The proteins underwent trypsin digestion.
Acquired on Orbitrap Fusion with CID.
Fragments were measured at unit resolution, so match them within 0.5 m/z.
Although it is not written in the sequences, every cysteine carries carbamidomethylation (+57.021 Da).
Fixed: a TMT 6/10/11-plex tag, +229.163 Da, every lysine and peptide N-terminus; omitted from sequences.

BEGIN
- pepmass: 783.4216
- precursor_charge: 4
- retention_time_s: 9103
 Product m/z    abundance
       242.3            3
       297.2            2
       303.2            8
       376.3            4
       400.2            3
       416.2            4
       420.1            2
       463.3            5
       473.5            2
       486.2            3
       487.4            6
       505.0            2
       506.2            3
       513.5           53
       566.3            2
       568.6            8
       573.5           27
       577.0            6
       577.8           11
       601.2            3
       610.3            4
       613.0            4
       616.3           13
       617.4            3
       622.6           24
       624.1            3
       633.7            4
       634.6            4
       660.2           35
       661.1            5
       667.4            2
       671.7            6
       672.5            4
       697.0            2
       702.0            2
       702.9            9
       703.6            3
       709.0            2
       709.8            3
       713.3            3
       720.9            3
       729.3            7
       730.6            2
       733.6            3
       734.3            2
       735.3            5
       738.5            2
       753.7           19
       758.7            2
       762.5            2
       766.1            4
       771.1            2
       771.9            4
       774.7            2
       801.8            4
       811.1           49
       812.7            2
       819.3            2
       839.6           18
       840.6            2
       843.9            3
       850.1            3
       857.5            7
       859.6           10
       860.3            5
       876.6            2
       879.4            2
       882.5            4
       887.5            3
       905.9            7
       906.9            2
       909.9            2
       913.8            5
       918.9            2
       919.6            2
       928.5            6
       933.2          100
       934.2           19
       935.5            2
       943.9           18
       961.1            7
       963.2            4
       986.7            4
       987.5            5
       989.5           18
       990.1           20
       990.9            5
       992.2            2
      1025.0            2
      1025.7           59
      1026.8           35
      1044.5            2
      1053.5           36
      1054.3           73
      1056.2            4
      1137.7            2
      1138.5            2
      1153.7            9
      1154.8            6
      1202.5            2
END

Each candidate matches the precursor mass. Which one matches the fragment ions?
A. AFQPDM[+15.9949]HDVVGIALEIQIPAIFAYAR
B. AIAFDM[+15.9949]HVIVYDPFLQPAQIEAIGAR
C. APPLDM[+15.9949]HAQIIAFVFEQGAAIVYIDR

Pick B, AIAFDM[+15.9949]HVIVYDPFLQPAQIEAIGAR. Compare the matched b and y ions: 3 for A, 24 for B and 9 for C.

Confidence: almost certain
Peaks accounted for:
y(3)	303.2
y(4)	416.2
y(5)	487.4
y(6)	616.3
y(8)	857.5
y(9)	928.5
y(10)	1025.7
y(10)^2	513.5
y(11)	1153.7
y(11)^2	577.8
b(9)^2	622.6
b(11)^2	753.7
b(12)^2	811.1
b(13)^2	859.6
b(14)^2	933.2
b(15)^2	989.5
b(16)^2	1053.5
y(8)-H2O	839.6
y(6) M+1	617.4
y(8)-H2O M+1	840.6
y(10) M+1	1026.8
y(11) M+1	1154.8